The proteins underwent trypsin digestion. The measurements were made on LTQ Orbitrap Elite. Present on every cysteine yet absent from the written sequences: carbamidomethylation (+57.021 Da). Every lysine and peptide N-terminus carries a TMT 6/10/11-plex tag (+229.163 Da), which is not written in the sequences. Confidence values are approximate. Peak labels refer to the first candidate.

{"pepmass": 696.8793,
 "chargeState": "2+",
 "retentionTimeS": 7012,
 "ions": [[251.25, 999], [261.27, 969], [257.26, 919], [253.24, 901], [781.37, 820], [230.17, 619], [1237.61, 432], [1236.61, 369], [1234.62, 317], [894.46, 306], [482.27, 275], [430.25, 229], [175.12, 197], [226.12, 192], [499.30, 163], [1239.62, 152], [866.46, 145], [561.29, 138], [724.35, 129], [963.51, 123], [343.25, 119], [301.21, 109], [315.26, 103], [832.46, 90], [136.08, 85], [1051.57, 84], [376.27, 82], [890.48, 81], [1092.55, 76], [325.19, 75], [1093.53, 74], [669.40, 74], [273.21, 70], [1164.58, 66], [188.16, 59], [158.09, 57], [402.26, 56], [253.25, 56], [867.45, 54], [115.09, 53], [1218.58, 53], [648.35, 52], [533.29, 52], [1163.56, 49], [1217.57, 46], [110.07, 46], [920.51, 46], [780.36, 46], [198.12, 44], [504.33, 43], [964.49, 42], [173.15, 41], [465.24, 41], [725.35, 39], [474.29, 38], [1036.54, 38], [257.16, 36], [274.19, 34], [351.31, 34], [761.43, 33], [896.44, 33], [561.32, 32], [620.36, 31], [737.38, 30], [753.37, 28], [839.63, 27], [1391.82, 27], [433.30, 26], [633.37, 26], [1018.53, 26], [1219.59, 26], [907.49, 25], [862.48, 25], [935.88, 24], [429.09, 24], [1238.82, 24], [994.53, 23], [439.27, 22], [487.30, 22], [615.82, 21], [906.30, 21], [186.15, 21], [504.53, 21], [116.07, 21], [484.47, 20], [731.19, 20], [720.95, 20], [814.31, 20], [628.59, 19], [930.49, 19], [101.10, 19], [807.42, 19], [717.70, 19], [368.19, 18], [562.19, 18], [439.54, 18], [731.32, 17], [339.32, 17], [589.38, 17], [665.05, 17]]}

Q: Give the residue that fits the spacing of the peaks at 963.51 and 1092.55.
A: With a residue mass of 129.04, glutamate (E) matches the gap of 129.04.

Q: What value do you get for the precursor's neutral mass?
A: The calculation (m/z − 1.00728) × 2 returns 1391.744 Da.

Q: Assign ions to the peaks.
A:
ion	m/z
y_1 +R	175.12
y_2 +V	274.19
y_4 +PQ	499.30
y_8	963.51
y_9 +E	1092.55
b_1 +A	301.21
b_2 +E	430.25
b_3 +M	561.29
b_4 +Y	724.35
b_5 +G	781.37
b_6 +I	894.46
y_1-NH3	158.09
y_2-NH3	257.16
y_4-NH3	482.27
a_1	273.21
a_2	402.26
a_3	533.29
a_5	753.37
a_6	866.46
internal-PQV	325.19
Y immonium	136.08
whole tag	230.17

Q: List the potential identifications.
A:
1. AEMYGIPQVR - secure, 99%